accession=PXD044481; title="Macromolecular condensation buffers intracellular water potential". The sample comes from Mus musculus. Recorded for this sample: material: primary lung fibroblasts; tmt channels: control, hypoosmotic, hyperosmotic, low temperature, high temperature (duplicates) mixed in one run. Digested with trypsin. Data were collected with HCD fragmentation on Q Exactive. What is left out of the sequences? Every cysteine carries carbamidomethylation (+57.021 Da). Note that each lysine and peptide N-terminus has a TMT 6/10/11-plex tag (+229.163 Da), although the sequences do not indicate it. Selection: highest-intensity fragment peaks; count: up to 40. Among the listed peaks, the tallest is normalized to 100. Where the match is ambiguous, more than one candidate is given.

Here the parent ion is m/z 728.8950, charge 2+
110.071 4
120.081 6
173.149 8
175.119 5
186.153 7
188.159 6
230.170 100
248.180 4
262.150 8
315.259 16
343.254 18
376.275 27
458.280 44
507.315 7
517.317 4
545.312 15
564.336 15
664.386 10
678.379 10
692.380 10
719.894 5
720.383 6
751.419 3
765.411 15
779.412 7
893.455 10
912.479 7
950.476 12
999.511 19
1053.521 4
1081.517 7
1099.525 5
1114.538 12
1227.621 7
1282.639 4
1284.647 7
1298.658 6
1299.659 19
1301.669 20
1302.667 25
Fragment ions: 120.081 -> imm F, 230.170 -> cleaved tag, 315.259 -> a1, 343.254 -> b1, 376.275 -> y1, 458.280 -> b2, 507.315 -> y2, 517.317 -> a3, 545.312 -> b3, 564.336 -> y3, 664.386 -> a4, 678.379 -> y4, 692.380 -> b4, 719.894 -> precursor-18^2+, 720.383 -> precursor-17^2+, 751.419 -> a5, 765.411 -> y5, 779.412 -> b5, 893.455 -> b6, 912.479 -> y6, 950.476 -> b7, 999.511 -> y7, 1053.521 -> a8, 1081.517 -> b8, 1114.538 -> y8
Call: LDSFSNGMK, near certain
Mods: only the fixed ones | Molecular formula: C58[13C]8H107N13[15N]2O19S | Calculated mass: 1455.7797 Da | Share of listed intensity explained: 74% | Bonds covered: 8 of 8 | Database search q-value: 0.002 | Observed mass: 1455.775 Da | Order not fixed by the main ion series: none